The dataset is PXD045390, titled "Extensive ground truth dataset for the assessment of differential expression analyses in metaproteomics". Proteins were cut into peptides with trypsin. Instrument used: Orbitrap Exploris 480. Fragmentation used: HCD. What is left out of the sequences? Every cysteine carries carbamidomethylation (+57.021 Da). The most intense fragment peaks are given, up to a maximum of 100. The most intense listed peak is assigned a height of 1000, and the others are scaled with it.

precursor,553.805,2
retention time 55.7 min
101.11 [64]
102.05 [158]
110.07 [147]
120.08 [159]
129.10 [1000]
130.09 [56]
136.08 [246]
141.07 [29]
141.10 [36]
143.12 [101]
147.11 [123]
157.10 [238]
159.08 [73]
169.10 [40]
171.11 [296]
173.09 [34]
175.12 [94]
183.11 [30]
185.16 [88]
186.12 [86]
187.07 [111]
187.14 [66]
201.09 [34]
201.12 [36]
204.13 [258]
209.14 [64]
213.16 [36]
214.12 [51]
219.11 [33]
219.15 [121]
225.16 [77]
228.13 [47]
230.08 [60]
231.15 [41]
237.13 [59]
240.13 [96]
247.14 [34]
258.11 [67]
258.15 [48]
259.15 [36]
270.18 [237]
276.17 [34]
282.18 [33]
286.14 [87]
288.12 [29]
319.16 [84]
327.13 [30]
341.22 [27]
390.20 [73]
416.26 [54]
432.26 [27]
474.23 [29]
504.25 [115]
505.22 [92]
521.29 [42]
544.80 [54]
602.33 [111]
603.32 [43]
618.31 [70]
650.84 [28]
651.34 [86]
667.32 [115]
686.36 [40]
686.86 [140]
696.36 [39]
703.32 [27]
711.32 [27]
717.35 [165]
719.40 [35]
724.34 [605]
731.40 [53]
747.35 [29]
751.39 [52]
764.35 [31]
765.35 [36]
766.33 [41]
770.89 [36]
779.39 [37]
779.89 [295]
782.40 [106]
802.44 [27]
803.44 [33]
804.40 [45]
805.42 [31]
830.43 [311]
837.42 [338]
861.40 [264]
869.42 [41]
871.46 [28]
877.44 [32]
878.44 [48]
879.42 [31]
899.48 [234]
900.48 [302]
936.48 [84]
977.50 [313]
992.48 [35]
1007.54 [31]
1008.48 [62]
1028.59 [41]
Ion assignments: 175.12 [y1] | 504.25 [y5] | 667.32 [y6] | 724.34 [y7] | 837.42 [y8] | 936.48 [y9] | 171.11 [b2] | 270.18 [b3] | 143.12 [a2] | 544.80 [p-H2O++] | 341.22 [internal AVIG] | 136.08 [imm(Y)]
Ranking:
1. VAVIGYGSQGR: fairly high
Monoisotopic mass: 1105.5880 Da | Matched intensity: 23% | Neutral mass: 1105.595 Da | Residues the ladder does not order: V1-A2, G7-G10
Looks chimeric with: VGEAGSEKPALLDADGK (3+, m/z 552.95): 147.11 [y1] | 157.10 [b2] | 204.13 [y2] | 286.14 [b3] | 319.16 [y3] | 390.20 [y4] | 505.22 [y5] | 618.31 [y6] | 899.48 [y9]